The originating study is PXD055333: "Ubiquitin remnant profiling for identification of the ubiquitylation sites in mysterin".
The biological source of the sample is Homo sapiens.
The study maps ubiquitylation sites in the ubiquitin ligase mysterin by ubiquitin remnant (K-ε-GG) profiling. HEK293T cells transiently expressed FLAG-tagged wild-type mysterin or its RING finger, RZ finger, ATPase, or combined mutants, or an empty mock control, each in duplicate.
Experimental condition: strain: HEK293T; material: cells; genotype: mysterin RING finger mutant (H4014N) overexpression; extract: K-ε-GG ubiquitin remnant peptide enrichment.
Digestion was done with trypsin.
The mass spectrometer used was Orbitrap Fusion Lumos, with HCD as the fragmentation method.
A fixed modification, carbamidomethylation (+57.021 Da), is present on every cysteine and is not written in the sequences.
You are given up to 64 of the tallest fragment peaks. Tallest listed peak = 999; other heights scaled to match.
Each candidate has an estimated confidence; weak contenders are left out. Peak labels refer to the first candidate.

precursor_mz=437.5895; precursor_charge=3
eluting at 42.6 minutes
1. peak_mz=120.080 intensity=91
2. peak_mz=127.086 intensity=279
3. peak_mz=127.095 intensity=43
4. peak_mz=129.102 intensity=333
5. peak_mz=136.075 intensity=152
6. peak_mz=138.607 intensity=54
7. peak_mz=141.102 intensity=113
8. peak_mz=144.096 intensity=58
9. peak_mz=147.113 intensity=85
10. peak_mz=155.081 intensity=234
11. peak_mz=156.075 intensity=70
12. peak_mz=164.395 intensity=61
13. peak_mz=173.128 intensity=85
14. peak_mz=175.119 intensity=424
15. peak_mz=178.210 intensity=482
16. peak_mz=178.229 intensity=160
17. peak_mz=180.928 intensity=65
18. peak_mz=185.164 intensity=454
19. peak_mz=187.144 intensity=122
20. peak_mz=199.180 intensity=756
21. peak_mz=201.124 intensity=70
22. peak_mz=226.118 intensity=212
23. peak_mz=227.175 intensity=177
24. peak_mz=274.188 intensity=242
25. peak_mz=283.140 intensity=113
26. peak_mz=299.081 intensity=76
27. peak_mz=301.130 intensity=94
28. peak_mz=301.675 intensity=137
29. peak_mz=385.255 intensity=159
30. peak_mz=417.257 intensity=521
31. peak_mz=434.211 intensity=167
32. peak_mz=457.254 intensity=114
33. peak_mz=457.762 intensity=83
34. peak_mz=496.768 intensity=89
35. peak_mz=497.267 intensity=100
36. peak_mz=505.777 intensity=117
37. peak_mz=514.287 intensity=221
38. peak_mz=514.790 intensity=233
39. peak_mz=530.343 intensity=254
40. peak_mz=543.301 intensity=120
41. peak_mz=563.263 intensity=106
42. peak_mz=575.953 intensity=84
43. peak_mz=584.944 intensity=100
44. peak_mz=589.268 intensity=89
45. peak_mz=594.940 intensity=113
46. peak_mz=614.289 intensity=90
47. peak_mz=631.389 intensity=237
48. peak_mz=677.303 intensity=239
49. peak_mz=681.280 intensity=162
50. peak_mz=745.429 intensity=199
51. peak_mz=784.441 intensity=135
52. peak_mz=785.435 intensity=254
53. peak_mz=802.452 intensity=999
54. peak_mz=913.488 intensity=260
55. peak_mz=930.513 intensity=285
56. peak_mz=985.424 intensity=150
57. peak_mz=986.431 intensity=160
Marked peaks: [(175.119, "y1 +R"), (417.257, "y2 +K[+114.0429]"), (530.343, "y3 +I"), (631.389, "y4 +T"), (745.429, "y5 +N"), (802.452, "y6 +G"), (930.513, "y7 +Q"), (514.287, "y8 2+ +P"), (227.175, "b2 +IL"), (784.441, "y6-H2O"), (913.488, "y7-NH3"), (505.777, "y8-NH3 2+"), (199.180, "a2"), (127.086, "internal-GP-CO"), (155.081, "internal-GP"), (226.118, "internal-PQ"), (283.140, "internal-GPQ"), (514.790, "y8 2+ isotope")]
First choice: ILGPQGNTIK[+114.0429]R, probability 0.99
Monoisotopic mass: 1309.7466 Da; Share of listed intensity explained: 51%; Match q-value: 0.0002; Organism: Homo sapiens; Measured neutral mass: 1309.747 Da